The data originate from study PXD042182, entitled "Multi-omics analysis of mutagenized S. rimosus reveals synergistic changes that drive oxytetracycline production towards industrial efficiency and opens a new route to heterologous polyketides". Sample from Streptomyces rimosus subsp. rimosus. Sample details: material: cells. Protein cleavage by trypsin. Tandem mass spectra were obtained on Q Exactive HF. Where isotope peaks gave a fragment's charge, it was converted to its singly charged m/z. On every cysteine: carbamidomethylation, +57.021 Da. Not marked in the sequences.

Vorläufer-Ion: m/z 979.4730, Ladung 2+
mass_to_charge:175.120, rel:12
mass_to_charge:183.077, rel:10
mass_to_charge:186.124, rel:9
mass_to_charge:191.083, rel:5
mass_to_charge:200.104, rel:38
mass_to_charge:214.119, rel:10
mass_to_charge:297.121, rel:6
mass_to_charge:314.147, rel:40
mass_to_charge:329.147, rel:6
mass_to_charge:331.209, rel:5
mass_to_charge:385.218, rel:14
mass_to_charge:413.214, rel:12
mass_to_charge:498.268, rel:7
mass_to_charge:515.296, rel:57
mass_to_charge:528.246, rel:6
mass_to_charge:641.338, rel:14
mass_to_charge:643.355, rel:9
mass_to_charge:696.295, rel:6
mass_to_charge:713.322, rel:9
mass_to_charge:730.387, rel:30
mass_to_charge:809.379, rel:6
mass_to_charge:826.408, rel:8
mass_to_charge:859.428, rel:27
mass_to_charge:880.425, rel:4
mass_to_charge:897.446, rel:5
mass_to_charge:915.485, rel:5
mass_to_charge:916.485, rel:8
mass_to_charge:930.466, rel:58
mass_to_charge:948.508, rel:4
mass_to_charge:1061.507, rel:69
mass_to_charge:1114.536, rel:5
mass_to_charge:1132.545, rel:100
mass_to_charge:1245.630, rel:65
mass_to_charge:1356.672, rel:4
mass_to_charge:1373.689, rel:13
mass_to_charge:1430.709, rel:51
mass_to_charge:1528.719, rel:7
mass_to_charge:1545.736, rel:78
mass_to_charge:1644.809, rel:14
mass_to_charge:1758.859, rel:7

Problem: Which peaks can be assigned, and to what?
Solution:
m/z 175.120: y1 +R
m/z 331.209: y3 +GV
m/z 515.296: y5 +PS
m/z 643.355: y6 +Q
m/z 730.387: y7 +S
m/z 859.428: y8 +E
m/z 930.466: y9 +A
m/z 1061.507: y10 +M
m/z 1132.545: y11 +A
m/z 1245.630: y12 +L
m/z 1373.689: y13 +Q
m/z 1430.709: y14 +G
m/z 1545.736: y15 +D
m/z 1644.809: y16 +V
m/z 1758.859: y17 +N
m/z 200.104: b2 +AQ
m/z 314.147: b3 +N
m/z 413.214: b4 +V
m/z 528.246: b5 +D
m/z 713.322: b7 +GQ
m/z 826.408: b8 +L
m/z 897.446: b9 +A
m/z 498.268: y5-NH3
m/z 1114.536: y11-H2O
m/z 1356.672: y13-NH3
m/z 1528.719: y15-NH3
m/z 183.077: b2-NH3
m/z 297.121: b3-NH3
m/z 696.295: b7-NH3
m/z 809.379: b8-NH3
m/z 880.425: b9-NH3
m/z 385.218: a4
m/z 186.124: int. NV-CO
m/z 214.119: int. NV
m/z 329.147: int. NVD

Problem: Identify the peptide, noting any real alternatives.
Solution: {"AQNVDGQLAMAESQPSGVR": 0.99}

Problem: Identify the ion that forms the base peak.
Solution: The signal at m/z 1132.545 corresponds to y11, namely the last 11 residues (AMAESQPSGVR), charge 1+.

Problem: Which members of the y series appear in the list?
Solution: y1, y3, y5, y6, y7, y8, y9, y10, y11, y12, y13, y14, y15, y16 and y17.